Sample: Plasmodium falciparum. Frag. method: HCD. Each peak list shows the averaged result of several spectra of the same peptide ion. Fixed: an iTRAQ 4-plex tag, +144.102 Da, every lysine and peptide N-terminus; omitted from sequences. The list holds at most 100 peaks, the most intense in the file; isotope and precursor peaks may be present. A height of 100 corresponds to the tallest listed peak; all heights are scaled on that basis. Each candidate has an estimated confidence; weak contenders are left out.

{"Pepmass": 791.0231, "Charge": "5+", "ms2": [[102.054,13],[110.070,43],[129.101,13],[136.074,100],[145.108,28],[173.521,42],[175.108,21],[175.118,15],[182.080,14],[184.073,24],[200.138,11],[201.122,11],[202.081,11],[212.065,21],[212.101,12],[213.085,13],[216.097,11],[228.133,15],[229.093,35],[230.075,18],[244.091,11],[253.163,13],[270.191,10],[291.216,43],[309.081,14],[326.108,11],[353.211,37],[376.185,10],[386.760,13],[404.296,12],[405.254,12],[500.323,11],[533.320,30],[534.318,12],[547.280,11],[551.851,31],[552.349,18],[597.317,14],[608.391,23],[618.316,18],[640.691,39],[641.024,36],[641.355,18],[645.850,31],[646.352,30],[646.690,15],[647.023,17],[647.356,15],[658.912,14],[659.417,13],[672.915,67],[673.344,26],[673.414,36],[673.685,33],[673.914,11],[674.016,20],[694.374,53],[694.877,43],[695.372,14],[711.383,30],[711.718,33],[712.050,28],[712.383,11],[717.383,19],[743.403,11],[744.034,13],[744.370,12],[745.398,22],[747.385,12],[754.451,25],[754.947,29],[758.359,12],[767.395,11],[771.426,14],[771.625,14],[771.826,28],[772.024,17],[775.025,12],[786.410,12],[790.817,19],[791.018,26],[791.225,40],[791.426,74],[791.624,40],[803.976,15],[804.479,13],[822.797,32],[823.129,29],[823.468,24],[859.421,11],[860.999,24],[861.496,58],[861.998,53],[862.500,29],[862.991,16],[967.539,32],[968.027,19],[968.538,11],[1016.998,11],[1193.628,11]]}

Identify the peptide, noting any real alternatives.
KLNKGELEYVDPDIRPPS[Phospho]PPPIYDKNGSR (95%)

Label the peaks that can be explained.
136.074: imm(Y); 791.426: p^5 iso2; 672.915: b8^2; 861.496: b11^2; 861.998: b11^2 iso1; 694.374: y11^2; 694.877: y11^2 iso1; 791.225: p^5 iso1; 791.624: p^5 iso3; 353.211: y5^2; 673.414: b8^2 iso1; 673.685: y16^3 iso1; 967.539: b13^2; 551.851: b6^2; 645.850: y10^2; 646.352: y10^2 iso1; 862.500: b11^2 iso2; 754.947: b9^2 iso1; 145.108: cleaved tag; 771.826: p-H3PO4^5 iso2; 673.344: y16^3; 791.018: p^5; 754.451: b9^2; 608.391: b7^2; 674.016: y16^3 iso2; 968.027: b13^2 iso1; 552.349: b6^2 iso1; 772.024: p-H3PO4^5 iso3; 862.991: b11^2 iso3; 803.976: b10^2; 175.118: y1; 597.317: y9^2; 695.372: y11^2 iso2; 771.625: p-H3PO4^5 iso1; 771.426: p-H3PO4^5; 102.054: imm(E); 744.034: y18^3; 804.479: b10^2 iso1; 744.370: y18^3 iso1; 405.254: internal PPPI; 673.914: b8^2 iso2; 500.323: internal LNK; 1193.628: y9; 968.538: b13^2 iso2

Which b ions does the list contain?
b6, b7, b8, b9, b10, b11 and b13.